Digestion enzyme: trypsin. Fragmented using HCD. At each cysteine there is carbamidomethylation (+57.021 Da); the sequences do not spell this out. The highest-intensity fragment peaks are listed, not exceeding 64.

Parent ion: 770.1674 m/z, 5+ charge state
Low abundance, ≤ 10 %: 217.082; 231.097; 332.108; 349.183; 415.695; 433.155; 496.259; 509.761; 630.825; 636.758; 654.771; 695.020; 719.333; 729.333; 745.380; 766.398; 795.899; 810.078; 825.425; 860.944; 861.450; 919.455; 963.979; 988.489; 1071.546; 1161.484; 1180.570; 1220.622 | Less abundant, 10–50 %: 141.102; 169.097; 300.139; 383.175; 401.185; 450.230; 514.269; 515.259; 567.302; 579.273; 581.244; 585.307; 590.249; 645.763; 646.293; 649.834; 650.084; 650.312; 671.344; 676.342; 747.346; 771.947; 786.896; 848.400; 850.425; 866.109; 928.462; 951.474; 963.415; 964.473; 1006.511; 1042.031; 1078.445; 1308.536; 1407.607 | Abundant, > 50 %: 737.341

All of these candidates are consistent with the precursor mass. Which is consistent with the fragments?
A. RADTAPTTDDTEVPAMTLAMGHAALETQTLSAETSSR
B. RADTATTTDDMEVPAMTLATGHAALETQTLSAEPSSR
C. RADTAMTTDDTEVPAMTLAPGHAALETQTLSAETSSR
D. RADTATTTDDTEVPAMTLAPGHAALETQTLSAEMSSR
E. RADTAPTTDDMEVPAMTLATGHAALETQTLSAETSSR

RADTAMTTDDTEVPAMTLAPGHAALETQTLSAETSSR, option C. Counting the matched b and y ions gives 9 for A, 10 for B, 20 for C, 2 for D and 9 for E.

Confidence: firm, 99%
Interpreted peaks:
y3	349.183
y4	450.230
y5	579.273
y6	650.312
y7	737.341
y8	850.425
y9	951.474
y11	1180.570
y18++	928.462
y19++	963.979
b5	515.259
b6	646.293
b7	747.346
b8	848.400
b9	963.415
b10	1078.445
b11++	590.249
b12	1308.536
b12++	654.771
b13	1407.607
y7-H2O	719.333
y18-H2O++	919.455
b7-H2O	729.333
b8-H2O++	415.695
b11-H2O	1161.484
b11-H2O++	581.244
b12-H2O++	645.763
internal-PA-CO	141.102
internal-PA	169.097
internal-DT	217.082
internal-TE	231.097
internal-PAM	300.139
internal-TDD	332.108
internal-PAMT	401.185
internal-TTDD	433.155
internal-PAMTL	514.269
internal-PAMTLA	585.307
y19++ iso1	964.473